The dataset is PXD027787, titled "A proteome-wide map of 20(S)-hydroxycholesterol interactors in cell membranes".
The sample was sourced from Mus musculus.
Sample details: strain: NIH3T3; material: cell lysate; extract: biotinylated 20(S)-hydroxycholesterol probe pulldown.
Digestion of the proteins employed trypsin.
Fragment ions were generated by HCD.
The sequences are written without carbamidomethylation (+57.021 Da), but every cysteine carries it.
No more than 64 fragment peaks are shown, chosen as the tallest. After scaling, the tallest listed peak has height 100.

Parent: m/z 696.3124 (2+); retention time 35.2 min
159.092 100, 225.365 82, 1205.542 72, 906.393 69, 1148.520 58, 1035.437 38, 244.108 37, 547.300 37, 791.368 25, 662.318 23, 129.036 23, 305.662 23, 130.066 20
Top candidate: WGLEDEDFQPR
Conf.: 0.99
Intensity explained: 76% | Backbone bonds with an ion: 7 of 10 | Species: Mus musculus | Measured neutral mass: 1390.610 Da
Fragment ions:
- 159.092: imm. W
- 244.108: b2
- 547.300: y4
- 662.318: y5
- 791.368: y6
- 906.393: y7
- 1035.437: y8
- 1148.520: y9
- 1205.542: y10